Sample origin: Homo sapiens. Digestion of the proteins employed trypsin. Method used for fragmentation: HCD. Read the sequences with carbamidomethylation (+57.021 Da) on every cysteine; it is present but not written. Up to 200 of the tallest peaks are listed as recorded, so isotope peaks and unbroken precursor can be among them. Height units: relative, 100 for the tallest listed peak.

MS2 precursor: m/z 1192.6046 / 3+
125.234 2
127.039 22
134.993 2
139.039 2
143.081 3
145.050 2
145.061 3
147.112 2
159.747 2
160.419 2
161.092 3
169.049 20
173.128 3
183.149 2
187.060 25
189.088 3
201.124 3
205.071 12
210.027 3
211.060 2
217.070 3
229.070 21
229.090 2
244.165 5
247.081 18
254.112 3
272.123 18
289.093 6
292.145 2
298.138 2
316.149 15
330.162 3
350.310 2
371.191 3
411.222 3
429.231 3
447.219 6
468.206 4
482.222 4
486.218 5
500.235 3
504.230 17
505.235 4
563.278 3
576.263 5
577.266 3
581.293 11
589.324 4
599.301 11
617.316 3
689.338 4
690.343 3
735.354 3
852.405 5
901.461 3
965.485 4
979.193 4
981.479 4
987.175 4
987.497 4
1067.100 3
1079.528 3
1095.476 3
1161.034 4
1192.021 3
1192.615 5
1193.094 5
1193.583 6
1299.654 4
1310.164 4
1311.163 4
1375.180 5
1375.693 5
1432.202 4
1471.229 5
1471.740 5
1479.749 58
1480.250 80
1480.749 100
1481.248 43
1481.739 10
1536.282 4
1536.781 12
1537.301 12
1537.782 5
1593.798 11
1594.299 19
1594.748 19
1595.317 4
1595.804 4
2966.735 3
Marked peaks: 147.112 -> y1, 161.092 -> a2, 189.088 -> b2, 272.123 -> b3-H2O, 316.149 -> y3-NH3, 371.191 -> b4-H2O, 429.231 -> internal-TVDL, 447.219 -> y4, 486.218 -> b5-H2O, 504.230 -> b5, 505.235 -> b5 iso1, 576.263 -> y5, 577.266 -> y5 iso1, 599.301 -> b6-H2O, 617.316 -> b6, 689.338 -> y6, 690.343 -> y6 iso1, 852.405 -> y7, 965.485 -> y8, 1079.528 -> y9, 1310.164 -> y21 2+, 1471.229 -> y24-NH3 2+, 1471.740 -> y24-NH3 2+ iso1, 1479.749 -> y24 2+, 1480.250 -> y24 2+ iso1, 1480.749 -> y24 2+ iso2, 1481.248 -> y24 2+ iso3, 1536.282 -> y25 2+, 1536.781 -> y25 2+ iso1, 1593.798 -> y26 2+, 1594.299 -> y26 2+ iso1
What it could be:
1) TSTVDLPIENQLLWQIDREMLNLYIENEGK with an M+1 precursor (confidence 0.90)
Chemical formula: C158H252N40O52S
Calculated monoisotopic mass: 3573.8025 Da
Bonds covered: 12 of 29
Species: Homo sapiens
Precursor neutral mass: 3574.792 Da (M+1 peak)